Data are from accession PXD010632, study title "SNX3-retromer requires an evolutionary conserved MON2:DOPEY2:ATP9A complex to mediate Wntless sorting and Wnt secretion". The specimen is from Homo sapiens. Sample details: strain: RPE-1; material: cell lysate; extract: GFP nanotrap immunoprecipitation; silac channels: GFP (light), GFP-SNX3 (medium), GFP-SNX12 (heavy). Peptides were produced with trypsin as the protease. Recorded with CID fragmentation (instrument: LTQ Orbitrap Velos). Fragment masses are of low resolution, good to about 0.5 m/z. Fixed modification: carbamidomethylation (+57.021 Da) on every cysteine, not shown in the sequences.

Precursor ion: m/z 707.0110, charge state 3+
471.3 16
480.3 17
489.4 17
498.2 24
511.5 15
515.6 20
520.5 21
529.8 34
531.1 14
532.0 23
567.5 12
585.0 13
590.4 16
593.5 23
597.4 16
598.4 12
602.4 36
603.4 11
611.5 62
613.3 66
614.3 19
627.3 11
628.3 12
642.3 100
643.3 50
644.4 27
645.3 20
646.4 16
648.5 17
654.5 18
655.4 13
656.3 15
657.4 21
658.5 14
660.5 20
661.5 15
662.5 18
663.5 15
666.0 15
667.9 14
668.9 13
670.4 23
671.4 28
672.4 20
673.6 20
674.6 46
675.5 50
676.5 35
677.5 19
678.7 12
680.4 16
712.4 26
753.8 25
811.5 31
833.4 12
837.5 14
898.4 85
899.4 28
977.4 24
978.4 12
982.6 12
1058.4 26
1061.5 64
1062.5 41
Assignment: HK[+8.0142]EPGSGSGGGVYWVDSQQK[+8.0142]
P(correct): 0.90
Alternatives: none close
Error: +0.5 ppm
Explained intensity: 37%
Backbone bonds with an ion: 5 of 19
Protein's organism: Homo sapiens
Neutral mass: 2118.011 Da
Stretches of unproven order: H1-V12, S17-K20
Identified fragments:
471.3 16 none
480.3 17 b11++ or y4-H2O+
489.4 17 none
498.2 24 y4+
511.5 15 none
515.6 20 none
520.5 21 none
529.8 34 b12++
531.1 14 none
532.0 23 none
567.5 12 none
585.0 13 none
590.4 16 none
593.5 23 none
597.4 16 none
598.4 12 none
602.4 36 b13-H2O++
603.4 11 none
611.5 62 b13++
613.3 66 y5+
614.3 19 y5+ iso1
627.3 11 b6-NH3+
628.3 12 none
642.3 100 none
643.3 50 none
644.4 27 none
645.3 20 none
646.4 16 none
648.5 17 none
654.5 18 none
655.4 13 none
656.3 15 none
657.4 21 none
658.5 14 none
660.5 20 none
661.5 15 none
662.5 18 none
663.5 15 none
666.0 15 none
667.9 14 none
668.9 13 none
670.4 23 none
671.4 28 none
672.4 20 none
673.6 20 none
674.6 46 none
675.5 50 none
676.5 35 none
677.5 19 none
678.7 12 none
680.4 16 none
712.4 26 y6+
753.8 25 b15++
811.5 31 b16++
833.4 12 none
837.5 14 none
898.4 85 y7+
899.4 28 y7+ iso1
977.4 24 none
978.4 12 none
982.6 12 none
1058.4 26 b12+
1061.5 64 y8+
1062.5 41 y8+ iso1